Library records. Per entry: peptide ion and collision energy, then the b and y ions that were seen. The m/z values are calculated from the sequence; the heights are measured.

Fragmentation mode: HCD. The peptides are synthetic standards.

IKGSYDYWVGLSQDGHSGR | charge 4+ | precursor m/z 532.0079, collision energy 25
Peak: 175.119, Intensity: 2 y1; Peak: 232.140, Intensity: 2 y2; Peak: 242.186, Intensity: 1 b2; Peak: 319.172, Intensity: 3 y3; Peak: 319.490, Intensity: 1 y9+++; Peak: 371.520, Intensity: 6 y11+++; Peak: 378.673, Intensity: 2 y7++; Peak: 414.200, Intensity: 1 b7++;
Peak: 422.189, Intensity: 22 y8++; Peak: 433.546, Intensity: 1 y12+++; Peak: 456.231, Intensity: 1 y4; Peak: 478.731, Intensity: 8 y9++; Peak: 507.240, Intensity: 100 b8++; Peak: 507.242, Intensity: 100 y10++; Peak: 513.253, Intensity: 3 y5; Peak: 549.303, Intensity: 1 b5;
Peak: 556.774, Intensity: 36 b9++; Peak: 556.776, Intensity: 36 y11++; Peak: 585.285, Intensity: 2 b10++; Peak: 628.280, Intensity: 4 y6; Peak: 649.815, Intensity: 7 y12++; Peak: 664.330, Intensity: 6 b6; Peak: 671.313, Intensity: 1 y18+++; Peak: 756.338, Intensity: 4 y7;
Peak: 827.393, Intensity: 15 b7; Peak: 843.370, Intensity: 6 y8; Peak: 1013.473, Intensity: 17 b8; Peak: 1013.476, Intensity: 17 y10; Peak: 1112.541, Intensity: 1 b9; Peak: 1112.544, Intensity: 1 y11

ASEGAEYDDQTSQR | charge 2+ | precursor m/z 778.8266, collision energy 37
Peak: 159.076, Intensity: 24 b2; Peak: 175.119, Intensity: 29 y1; Peak: 288.119, Intensity: 3 b3; Peak: 303.178, Intensity: 10 y2; Peak: 345.140, Intensity: 17 b4; Peak: 390.210, Intensity: 26 y3; Peak: 416.178, Intensity: 5 b5; Peak: 491.257, Intensity: 29 y4;
Peak: 545.220, Intensity: 1 b6; Peak: 619.316, Intensity: 76 y5; Peak: 734.343, Intensity: 68 y6; Peak: 849.370, Intensity: 77 y7; Peak: 1012.433, Intensity: 100 y8; Peak: 1141.476, Intensity: 61 y9; Peak: 1212.513, Intensity: 21 y10; Peak: 1269.534, Intensity: 41 y11;
Peak: 1398.577, Intensity: 6 y12

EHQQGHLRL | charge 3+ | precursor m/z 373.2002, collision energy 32
Peak: 132.102, Intensity: 39 y1; Peak: 267.109, Intensity: 22 b2; Peak: 269.677, Intensity: 34 y4++; Peak: 288.203, Intensity: 78 y2; Peak: 298.187, Intensity: 16 y5++; Peak: 395.167, Intensity: 5 b3; Peak: 401.287, Intensity: 100 y3; Peak: 494.775, Intensity: 3 y8++;
Peak: 538.346, Intensity: 32 y4; Peak: 595.367, Intensity: 47 y5; Peak: 723.426, Intensity: 13 y6; Peak: 851.485, Intensity: 7 y7

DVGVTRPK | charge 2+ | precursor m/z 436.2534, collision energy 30
Peak: 147.113, Intensity: 2 y1; Peak: 215.103, Intensity: 18 b2; Peak: 244.166, Intensity: 4 y2; Peak: 272.124, Intensity: 13 b3; Peak: 300.695, Intensity: 1 y5++; Peak: 329.206, Intensity: 5 y6++; Peak: 371.193, Intensity: 1 b4; Peak: 378.740, Intensity: 3 y7++;
Peak: 400.267, Intensity: 2 y3; Peak: 501.314, Intensity: 25 y4; Peak: 600.383, Intensity: 8 y5; Peak: 628.341, Intensity: 2 b6; Peak: 657.404, Intensity: 100 y6

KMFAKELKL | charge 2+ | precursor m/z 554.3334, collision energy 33
Peak: 132.102, Intensity: 12 y1; Peak: 260.143, Intensity: 10 b2; Peak: 260.197, Intensity: 46 y2; Peak: 373.281, Intensity: 20 y3; Peak: 478.248, Intensity: 15 b4; Peak: 488.786, Intensity: 34 b8++; Peak: 502.324, Intensity: 13 y4; Peak: 630.419, Intensity: 15 y5;
Peak: 701.456, Intensity: 24 y6; Peak: 735.386, Intensity: 9 b6; Peak: 848.524, Intensity: 100 y7; Peak: 979.565, Intensity: 54 y8

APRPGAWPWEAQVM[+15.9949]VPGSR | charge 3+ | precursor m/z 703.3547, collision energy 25
Peak: 175.119, Intensity: 7 y1; Peak: 208.616, Intensity: 5 y4++; Peak: 240.140, Intensity: 3 b5++; Peak: 319.172, Intensity: 4 y3; Peak: 325.198, Intensity: 7 b3; Peak: 368.698, Intensity: 5 b7++; Peak: 381.202, Intensity: 11 y7++; Peak: 416.225, Intensity: 100 y4;
Peak: 417.224, Intensity: 50 b8++; Peak: 445.232, Intensity: 10 y8++; Peak: 480.750, Intensity: 11 y9++; Peak: 510.264, Intensity: 21 b9++; Peak: 515.294, Intensity: 26 y5; Peak: 545.271, Intensity: 3 y10++; Peak: 550.310, Intensity: 16 b6; Peak: 574.785, Intensity: 51 b10++;
Peak: 610.304, Intensity: 39 b11++; Peak: 638.311, Intensity: 3 y11++; Peak: 662.329, Intensity: 80 y6; Peak: 674.333, Intensity: 37 b12++; Peak: 686.838, Intensity: 29 y12++; Peak: 723.867, Intensity: 33 b13++; Peak: 736.389, Intensity: 98 b7; Peak: 761.397, Intensity: 65 y7;
Peak: 779.877, Intensity: 5 y13++; Peak: 797.385, Intensity: 27 b14++; Peak: 833.442, Intensity: 28 b8; Peak: 846.919, Intensity: 23 b15++; Peak: 889.456, Intensity: 53 y8; Peak: 895.446, Intensity: 3 b16++; Peak: 960.493, Intensity: 48 y9; Peak: 1019.521, Intensity: 22 b9;
Peak: 1089.536, Intensity: 30 y10; Peak: 1148.564, Intensity: 20 b10; Peak: 1219.601, Intensity: 18 b11; Peak: 1275.615, Intensity: 7 y11; Peak: 1347.659, Intensity: 9 b12; Peak: 1372.668, Intensity: 3 y12; Peak: 1446.728, Intensity: 3 b13

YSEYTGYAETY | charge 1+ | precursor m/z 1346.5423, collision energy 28
Peak: 182.081, Intensity: 16 y1; Peak: 251.103, Intensity: 19 b2; Peak: 283.129, Intensity: 33 y2; Peak: 380.145, Intensity: 76 b3; Peak: 412.171, Intensity: 12 y3; Peak: 483.209, Intensity: 11 y4; Peak: 543.209, Intensity: 31 b4; Peak: 644.256, Intensity: 29 b5;
Peak: 646.272, Intensity: 19 y5; Peak: 701.278, Intensity: 100 b6; Peak: 703.293, Intensity: 17 y6; Peak: 804.341, Intensity: 36 y7; Peak: 864.341, Intensity: 69 b7; Peak: 935.378, Intensity: 64 b8; Peak: 967.404, Intensity: 21 y8; Peak: 1064.421, Intensity: 41 b9;
Peak: 1096.447, Intensity: 4 y9; Peak: 1165.468, Intensity: 24 b10

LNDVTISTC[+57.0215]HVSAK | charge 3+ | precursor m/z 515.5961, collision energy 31
Peak: 147.113, Intensity: 7 y1; Peak: 218.150, Intensity: 4 y2; Peak: 228.134, Intensity: 20 b2; Peak: 305.182, Intensity: 15 y3; Peak: 343.161, Intensity: 25 b3; Peak: 351.174, Intensity: 3 y6++; Peak: 401.697, Intensity: 6 y7++; Peak: 404.250, Intensity: 7 y4;
Peak: 445.213, Intensity: 30 y8++; Peak: 501.755, Intensity: 19 y9++; Peak: 541.309, Intensity: 11 y5; Peak: 543.277, Intensity: 7 b5; Peak: 552.279, Intensity: 38 y10++; Peak: 601.814, Intensity: 12 y11++; Peak: 659.327, Intensity: 15 y12++; Peak: 664.319, Intensity: 2 b12++;
Peak: 701.340, Intensity: 13 y6; Peak: 716.348, Intensity: 14 y13++; Peak: 802.388, Intensity: 21 y7; Peak: 889.420, Intensity: 100 y8; Peak: 1002.504, Intensity: 22 y9; Peak: 1103.551, Intensity: 26 y10; Peak: 1202.620, Intensity: 2 y11

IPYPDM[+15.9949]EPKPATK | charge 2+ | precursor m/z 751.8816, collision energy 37
Peak: 147.113, Intensity: 14 y1; Peak: 211.144, Intensity: 87 b2; Peak: 248.160, Intensity: 35 y2; Peak: 319.198, Intensity: 4 y3; Peak: 374.207, Intensity: 22 b3; Peak: 416.250, Intensity: 100 y4; Peak: 459.242, Intensity: 5 y8++; Peak: 516.755, Intensity: 5 y9++;
Peak: 544.345, Intensity: 5 y5; Peak: 565.282, Intensity: 98 y10++; Peak: 586.287, Intensity: 4 b5; Peak: 641.398, Intensity: 88 y6; Peak: 646.813, Intensity: 13 y11++; Peak: 695.340, Intensity: 19 y12++; Peak: 770.441, Intensity: 10 y7; Peak: 862.365, Intensity: 10 b7;
Peak: 917.476, Intensity: 21 y8; Peak: 1032.503, Intensity: 13 y9; Peak: 1129.556, Intensity: 76 y10; Peak: 1292.619, Intensity: 12 y11

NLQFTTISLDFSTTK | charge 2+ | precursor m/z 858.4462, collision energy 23
Peak: 228.134, Intensity: 18 b2; Peak: 356.193, Intensity: 49 b3; Peak: 503.261, Intensity: 24 b4; Peak: 583.309, Intensity: 11 y5; Peak: 604.309, Intensity: 11 b5; Peak: 698.336, Intensity: 16 y6; Peak: 705.357, Intensity: 12 b6; Peak: 744.883, Intensity: 30 y13++;
Peak: 811.420, Intensity: 29 y7; Peak: 898.452, Intensity: 100 y8; Peak: 1011.536, Intensity: 43 y9; Peak: 1112.583, Intensity: 53 y10; Peak: 1213.631, Intensity: 83 y11; Peak: 1360.699, Intensity: 94 y12; Peak: 1488.758, Intensity: 28 y13

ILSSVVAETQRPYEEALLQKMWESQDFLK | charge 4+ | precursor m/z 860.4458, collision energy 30
Peak: 147.113, Intensity: 27 y1; Peak: 227.175, Intensity: 100 b2; Peak: 260.197, Intensity: 16 y2; Peak: 314.207, Intensity: 18 b3; Peak: 401.239, Intensity: 8 b4; Peak: 407.265, Intensity: 23 y3; Peak: 500.308, Intensity: 7 b5; Peak: 522.292, Intensity: 7 y4;
Peak: 656.324, Intensity: 14 y10++; Peak: 720.353, Intensity: 5 y11++; Peak: 737.383, Intensity: 21 y6; Peak: 776.895, Intensity: 8 y12++; Peak: 796.426, Intensity: 5 b21+++; Peak: 833.437, Intensity: 9 y13++; Peak: 851.936, Intensity: 21 b15++; Peak: 866.425, Intensity: 13 y7;
Peak: 868.956, Intensity: 5 y14++; Peak: 880.776, Intensity: 7 y21+++; Peak: 887.455, Intensity: 7 b16++; Peak: 923.790, Intensity: 8 y22+++; Peak: 933.477, Intensity: 7 y15++; Peak: 947.469, Intensity: 27 y23+++; Peak: 980.492, Intensity: 42 y24+++; Peak: 1013.515, Intensity: 27 y25+++;
Peak: 1042.525, Intensity: 14 y26+++; Peak: 1052.505, Intensity: 35 y8; Peak: 1071.536, Intensity: 77 y27+++; Peak: 1183.545, Intensity: 37 y9; Peak: 1311.640, Intensity: 17 y10; Peak: 1439.699, Intensity: 11 y11

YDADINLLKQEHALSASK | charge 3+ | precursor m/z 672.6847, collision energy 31
Peak: 147.113, Intensity: 13 y1; Peak: 234.145, Intensity: 20 y2; Peak: 279.098, Intensity: 100 b2; Peak: 305.182, Intensity: 11 y3; Peak: 350.135, Intensity: 15 b3; Peak: 357.201, Intensity: 5 y7++; Peak: 392.214, Intensity: 30 y4; Peak: 421.722, Intensity: 1 y8++;
Peak: 465.162, Intensity: 31 b4; Peak: 485.751, Intensity: 2 y9++; Peak: 505.298, Intensity: 16 y5; Peak: 549.799, Intensity: 19 y10++; Peak: 576.335, Intensity: 23 y6; Peak: 578.246, Intensity: 4 b5; Peak: 606.341, Intensity: 20 y11++; Peak: 662.883, Intensity: 15 y12++;
Peak: 692.289, Intensity: 2 b6; Peak: 713.394, Intensity: 22 y7; Peak: 719.904, Intensity: 47 y13++; Peak: 756.378, Intensity: 3 b13++; Peak: 776.446, Intensity: 35 y14++; Peak: 805.373, Intensity: 4 b7; Peak: 812.920, Intensity: 1 b14++; Peak: 833.960, Intensity: 31 y15++;
Peak: 842.437, Intensity: 14 y8; Peak: 856.436, Intensity: 1 b15++; Peak: 869.478, Intensity: 62 y16++; Peak: 926.992, Intensity: 47 y17++; Peak: 935.471, Intensity: 2 b17++; Peak: 970.495, Intensity: 22 y9; Peak: 1098.590, Intensity: 24 y10; Peak: 1211.674, Intensity: 12 y11;
Peak: 1303.653, Intensity: 1 b11; Peak: 1324.758, Intensity: 3 y12; Peak: 1438.801, Intensity: 2 y13